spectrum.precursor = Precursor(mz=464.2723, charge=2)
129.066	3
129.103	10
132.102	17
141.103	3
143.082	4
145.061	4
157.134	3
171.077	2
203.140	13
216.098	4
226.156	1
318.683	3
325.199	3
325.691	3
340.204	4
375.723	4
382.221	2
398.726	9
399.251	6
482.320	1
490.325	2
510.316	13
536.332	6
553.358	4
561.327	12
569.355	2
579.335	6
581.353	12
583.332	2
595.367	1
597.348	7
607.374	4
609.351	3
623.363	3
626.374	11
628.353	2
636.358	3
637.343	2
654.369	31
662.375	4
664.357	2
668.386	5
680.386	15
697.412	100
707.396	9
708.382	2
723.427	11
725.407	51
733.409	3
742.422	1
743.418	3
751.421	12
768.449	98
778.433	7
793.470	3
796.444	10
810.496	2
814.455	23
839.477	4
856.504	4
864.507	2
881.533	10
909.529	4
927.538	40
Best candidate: APRGKSGAAL, probability 0.99
Molecular formula: C39H70N14O12
Mass error: +0.3 ppm
Explained intensity: 70%
Cleavages seen: 8 of 9
Source protein: Poly [ADP-ribose] polymerase 1 (PARP1, P09874)
Residues: 494-503
Observed mass: 926.530 Da
What each peak is:
132.102  y1+ +L
203.140  y2+ +A
856.504  y9+
325.199  b3+ +APR
382.221  b4+ +G
510.316  b5+ +K
597.348  b6+ +S
654.369  b7+ +G
725.407  b8+ +A
796.444  b9+ +A
398.726  b9++
742.422  y8-NH3+
839.477  y9-NH3+
579.335  b6-H2O+
636.358  b7-H2O+
637.343  b7-NH3+
318.683  b7-H2O++
707.396  b8-H2O+
708.382  b8-NH3+
778.433  b9-H2O+
141.103  a2+
482.320  a5+
569.355  a6+
626.374  a7+
697.412  a8+
768.449  a9+
927.538  prec+
216.098  internal-SGA
583.332  internal-PRGKSG

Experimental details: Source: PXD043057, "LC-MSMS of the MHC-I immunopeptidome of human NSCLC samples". Source organism: Homo sapiens. Experimental condition: material: lung tumor tissue; clinical group: non-small cell lung carcinoma; extract: MHC class I immunoprecipitation (W6/32), eluted peptides. The spectra come from peptides that were not subjected to protease digestion. The peptides were measured on orbitrap.